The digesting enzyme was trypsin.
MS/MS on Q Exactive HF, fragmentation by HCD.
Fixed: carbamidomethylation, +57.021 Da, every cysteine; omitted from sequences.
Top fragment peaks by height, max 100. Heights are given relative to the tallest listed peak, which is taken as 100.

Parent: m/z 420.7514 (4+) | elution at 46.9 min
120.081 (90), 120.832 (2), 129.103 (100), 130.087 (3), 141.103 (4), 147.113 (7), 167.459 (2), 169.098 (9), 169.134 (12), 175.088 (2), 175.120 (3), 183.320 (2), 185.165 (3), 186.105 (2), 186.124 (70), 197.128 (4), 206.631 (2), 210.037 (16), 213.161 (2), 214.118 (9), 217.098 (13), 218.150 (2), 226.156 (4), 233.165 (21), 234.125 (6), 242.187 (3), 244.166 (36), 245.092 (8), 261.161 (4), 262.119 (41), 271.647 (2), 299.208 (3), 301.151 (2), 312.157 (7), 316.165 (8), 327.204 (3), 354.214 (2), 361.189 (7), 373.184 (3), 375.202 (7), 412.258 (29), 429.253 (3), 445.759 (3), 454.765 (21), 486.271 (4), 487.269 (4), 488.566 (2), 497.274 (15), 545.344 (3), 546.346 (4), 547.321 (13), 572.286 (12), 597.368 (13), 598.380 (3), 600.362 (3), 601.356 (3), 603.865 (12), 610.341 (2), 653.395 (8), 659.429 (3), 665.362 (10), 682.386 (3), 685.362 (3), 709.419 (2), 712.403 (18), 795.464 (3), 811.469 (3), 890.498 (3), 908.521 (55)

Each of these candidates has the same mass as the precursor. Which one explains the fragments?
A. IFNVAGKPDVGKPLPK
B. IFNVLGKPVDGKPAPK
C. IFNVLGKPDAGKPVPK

IFNVLGKPVDGKPAPK, labeled B. How many b and y ions match? 6 for A, 14 for B and 10 for C.

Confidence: very high
Ions assigned:
- 120.08: Imm-F
- 129.10: y1-H2O
- 130.09: y1-NH3
- 141.10: int PA-CO
- 147.11: y1
- 169.10: int PA
- 169.13: int PV-CO
- 185.17: int VL-CO
- 186.12: int GK
- 197.13: int PV
- 206.63: y4^2+
- 213.16: int VL
- 214.12: int NV
- 226.16: y2-H2O
- 233.17: a2
- 234.13: int FN-CO
- 244.17: y2
- 261.16: b2
- 262.12: int FN
- 299.21: int LGK
- 301.15: int DGK
- 312.16: int PVD
- 327.20: y13^4+
- 354.21: int GKPA
- 361.19: int FNV
- 375.20: b3
- 412.26: y4
- 445.76: y9-H2O^2+
- 454.77: y9^2+
- 497.27: int PVDGK
- 547.32: y11^2+
- 597.37: y6
- 603.87: y12^2+
- 653.40: y13^2+
- 712.40: y7
- 811.47: y8
- 890.50: y9-H2O
- 908.52: y9